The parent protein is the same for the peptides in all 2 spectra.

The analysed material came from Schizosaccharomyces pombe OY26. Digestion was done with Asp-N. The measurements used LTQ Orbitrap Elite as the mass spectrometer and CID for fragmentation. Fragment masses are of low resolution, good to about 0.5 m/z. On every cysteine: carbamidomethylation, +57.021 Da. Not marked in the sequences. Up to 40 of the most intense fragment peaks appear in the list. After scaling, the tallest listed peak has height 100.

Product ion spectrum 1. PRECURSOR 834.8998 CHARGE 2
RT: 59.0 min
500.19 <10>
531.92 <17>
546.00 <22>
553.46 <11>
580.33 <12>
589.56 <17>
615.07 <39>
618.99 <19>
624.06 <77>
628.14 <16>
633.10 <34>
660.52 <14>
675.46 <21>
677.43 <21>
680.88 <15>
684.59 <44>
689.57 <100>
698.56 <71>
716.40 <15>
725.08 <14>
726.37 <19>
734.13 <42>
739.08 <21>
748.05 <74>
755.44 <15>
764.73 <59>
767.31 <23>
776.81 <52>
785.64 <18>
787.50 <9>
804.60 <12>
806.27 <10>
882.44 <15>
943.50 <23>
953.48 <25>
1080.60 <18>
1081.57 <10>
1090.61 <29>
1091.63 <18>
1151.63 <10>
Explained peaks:
- y7, 716.40
- y8, 787.50
- y9, 943.50
- y10, 1080.60
- y11, 1151.63
- y15^2, 764.73
- b7, 726.37
- b8, 882.44
- b9, 953.48
- b10, 1090.61
- b10^2, 546.00
- b12^2, 633.10
- b13^2, 698.56
- b14^2, 748.05
- b5-H2O, 500.19
- y10+i, 1081.57
- b10+i, 1091.63
Suggested sequence: (+26)-DAFGTAHRAHSSMVGV (85%)

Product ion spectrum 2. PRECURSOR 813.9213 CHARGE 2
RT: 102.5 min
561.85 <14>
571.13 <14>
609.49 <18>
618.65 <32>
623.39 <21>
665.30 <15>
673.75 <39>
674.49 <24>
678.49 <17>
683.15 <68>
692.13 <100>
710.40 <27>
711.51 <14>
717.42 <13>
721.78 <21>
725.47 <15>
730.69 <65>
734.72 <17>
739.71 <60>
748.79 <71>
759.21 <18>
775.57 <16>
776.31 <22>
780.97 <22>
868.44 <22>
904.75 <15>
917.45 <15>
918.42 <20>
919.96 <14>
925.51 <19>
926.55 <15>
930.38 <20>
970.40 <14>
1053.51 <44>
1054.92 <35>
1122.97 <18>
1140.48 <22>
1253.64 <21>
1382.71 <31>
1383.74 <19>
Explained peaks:
- y10, 917.45
- b6, 623.39
- b7, 710.40
- b9, 868.44
- b10, 925.51
- b12, 1053.51
- b13, 1140.48
- b14, 1253.64
- b15, 1382.71
- b15^2, 692.13
- b7+i, 711.51
- b15+i, 1383.74
Suggested sequence: DALSHVSTGGGASLELL (99%)

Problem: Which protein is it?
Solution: Phosphoglycerate kinase (pgk1, O60101).

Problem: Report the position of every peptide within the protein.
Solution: DAFGTAHRAHSSMVGV (162-177), DALSHVSTGGGASLELL (384-400).

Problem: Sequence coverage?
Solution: 8% coverage, from 33 of 414 residues.